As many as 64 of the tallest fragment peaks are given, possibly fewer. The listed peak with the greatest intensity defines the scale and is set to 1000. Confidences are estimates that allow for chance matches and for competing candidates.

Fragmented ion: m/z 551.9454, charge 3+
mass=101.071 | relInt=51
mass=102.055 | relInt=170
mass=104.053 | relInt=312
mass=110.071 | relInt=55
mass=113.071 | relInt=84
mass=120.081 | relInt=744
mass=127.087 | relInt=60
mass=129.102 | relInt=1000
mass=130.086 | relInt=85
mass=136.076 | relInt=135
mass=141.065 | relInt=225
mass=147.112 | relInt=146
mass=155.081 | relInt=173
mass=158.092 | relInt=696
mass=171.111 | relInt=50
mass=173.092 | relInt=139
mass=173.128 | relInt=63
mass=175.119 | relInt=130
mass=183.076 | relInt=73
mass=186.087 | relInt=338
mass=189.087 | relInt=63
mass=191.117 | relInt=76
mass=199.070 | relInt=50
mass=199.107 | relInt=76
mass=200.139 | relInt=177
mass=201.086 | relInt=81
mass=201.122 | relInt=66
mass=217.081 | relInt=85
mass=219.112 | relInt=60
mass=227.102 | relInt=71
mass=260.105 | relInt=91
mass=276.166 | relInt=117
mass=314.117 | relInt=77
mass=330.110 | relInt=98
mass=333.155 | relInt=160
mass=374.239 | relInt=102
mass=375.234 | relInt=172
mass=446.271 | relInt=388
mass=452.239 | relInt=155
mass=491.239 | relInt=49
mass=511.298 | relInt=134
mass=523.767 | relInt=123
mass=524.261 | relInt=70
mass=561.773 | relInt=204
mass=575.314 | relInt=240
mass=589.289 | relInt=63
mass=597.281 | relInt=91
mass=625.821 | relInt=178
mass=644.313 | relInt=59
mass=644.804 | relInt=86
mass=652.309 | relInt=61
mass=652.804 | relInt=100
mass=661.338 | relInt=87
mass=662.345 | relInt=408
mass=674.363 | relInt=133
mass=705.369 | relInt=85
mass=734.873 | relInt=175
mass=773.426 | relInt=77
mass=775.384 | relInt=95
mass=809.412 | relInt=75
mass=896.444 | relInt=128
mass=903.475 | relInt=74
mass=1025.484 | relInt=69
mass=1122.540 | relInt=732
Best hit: NAFAKPESFSEAVTR
Assignment confidence: 99%
Bonds covered: 13 of 14 | Precursor neutral mass: 1652.814 Da
Peak identities: imm. E = 102.055, imm. F = 120.081, a2 = 158.092, int AV = 171.111, int VT-CO = 173.128, y1 = 175.119, b2 = 186.087, int ES-CO = 189.087, int AF-CO = 191.117, int ES-H2O = 199.070, int PE-CO = 199.107, int AK = 200.139, int VT = 201.122, int ES = 217.081, int AF = 219.112, int PE = 227.102, y2 = 276.166, b3 = 333.155, y3 = 375.234, y4 = 446.271, y10++ = 561.773, y5 = 575.314, y11++ = 625.821, y12++ = 661.338, y6 = 662.345, y13++ = 734.873, y7 = 809.412, y8 = 896.444, y9 = 1025.484, y10 = 1122.540
Another precursor seems to contribute: EAMQM(+15.99)GSEVYHNLK, 3+, precursor 551.58. Ions: y1 = 147.112, b2 = 201.086, y3 = 374.239, y4 = 511.298, y5 = 674.363, y6 = 773.426

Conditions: The sample was sourced from Marchantia polymorpha. Experimental condition: run type: fraction series; material: thallus with rhizoids; pooled conditions: Tak-1, Tak-2, Mpfer-1, Mpmri-1; extract: strong cation exchange fractionation; fraction: SCX fraction 8. For digestion, trypsin was used. Instrument: Q Exactive Plus; fragmentation: HCD.